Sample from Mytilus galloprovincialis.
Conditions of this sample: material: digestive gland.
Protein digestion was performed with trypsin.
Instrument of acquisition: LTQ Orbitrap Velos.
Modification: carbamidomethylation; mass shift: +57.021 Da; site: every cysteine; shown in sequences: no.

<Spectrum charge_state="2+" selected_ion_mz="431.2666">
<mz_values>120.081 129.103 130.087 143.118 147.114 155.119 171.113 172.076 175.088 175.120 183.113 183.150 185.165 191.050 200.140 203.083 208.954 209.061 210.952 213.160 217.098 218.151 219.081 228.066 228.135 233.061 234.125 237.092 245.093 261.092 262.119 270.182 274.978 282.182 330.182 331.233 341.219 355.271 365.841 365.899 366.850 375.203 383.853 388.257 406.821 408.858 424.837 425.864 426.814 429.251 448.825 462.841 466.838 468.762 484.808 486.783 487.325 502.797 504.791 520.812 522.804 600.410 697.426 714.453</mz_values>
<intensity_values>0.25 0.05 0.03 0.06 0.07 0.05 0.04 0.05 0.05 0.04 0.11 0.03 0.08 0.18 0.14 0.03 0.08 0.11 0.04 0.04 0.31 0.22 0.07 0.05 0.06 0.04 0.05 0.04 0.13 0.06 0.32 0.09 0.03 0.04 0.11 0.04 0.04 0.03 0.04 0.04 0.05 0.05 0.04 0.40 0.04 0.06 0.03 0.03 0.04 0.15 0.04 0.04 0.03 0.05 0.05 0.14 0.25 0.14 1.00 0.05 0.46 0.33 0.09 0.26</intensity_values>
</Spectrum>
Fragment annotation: 388.257 [y4]; 600.410 [y6]; 262.119 [b2]; 714.453 [y7]; 487.325 [y5]; 120.081 [imm(F)]; 218.151 [y2]; 200.140 [y2-H2O]; 245.093 [b2-NH3]; 697.426 [y7-NH3]; 270.182 [int(LVG)]; 147.114 [y1]; 234.125 [a2]; 375.203 [b3]; 129.103 [y1-H2O]; 331.233 [y3]; 341.219 [int(VGLA)]; 130.087 [y1-NH3]
Best hit: FNLVGLAK
How sure: 99%
Mods: none
Formula: C41H68N10O10
Explained intensity: 39%
Protein's organism: Mytilus galloprovincialis
Measured neutral mass: 860.519 Da